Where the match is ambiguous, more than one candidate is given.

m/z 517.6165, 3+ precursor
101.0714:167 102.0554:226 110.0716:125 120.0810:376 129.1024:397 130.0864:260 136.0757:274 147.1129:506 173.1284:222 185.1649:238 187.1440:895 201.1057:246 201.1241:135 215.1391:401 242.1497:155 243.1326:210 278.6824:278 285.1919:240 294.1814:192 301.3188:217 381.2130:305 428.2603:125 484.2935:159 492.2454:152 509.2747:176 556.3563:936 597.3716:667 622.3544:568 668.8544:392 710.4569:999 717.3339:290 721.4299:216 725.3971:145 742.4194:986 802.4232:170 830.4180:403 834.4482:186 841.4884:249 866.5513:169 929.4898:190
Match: TLQRDCLVLQSFK
Probability correct: 99%
Theoretical neutral mass: 1549.8286 Da
Matched intensity: 48%
Cleavages seen: 9 of 12
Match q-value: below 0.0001
Taxon: Mus musculus
Explained peaks: 101.0714 is Imm-Q; 120.0810 is Imm-F; 129.1024 is y1-H2O; 130.0864 is y1-NH3; 147.1129 is y1; 187.1440 is a2; 215.1391 is b2; 242.1497 is internal LQ; 294.1814 is y2; 381.2130 is y3; 492.2454 is y4-NH3; 509.2747 is y4; 622.3544 is y5; 668.8544 is y11++; 717.3339 is b6; 721.4299 is y6; 725.3971 is y12++; 802.4232 is a7; 830.4180 is b7; 929.4898 is b8
Likely co-fragmented peptide: DVRILLVGEPRVGK/3 at m/z 517.65, with 556.3563 is y5; 597.3716 is b5; 710.4569 is b6; 742.4194 is y7; 841.4884 is y8; 866.5513 is b8

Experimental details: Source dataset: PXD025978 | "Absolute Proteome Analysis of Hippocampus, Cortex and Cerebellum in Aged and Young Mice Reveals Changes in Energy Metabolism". Sample organism: Mus musculus. Experimental condition: strain: C57BL/10J; extract: SDS lysate, MED FASP LysC and trypsin digest. Digestion of the proteins employed trypsin. Setup: Q Exactive HF, HCD.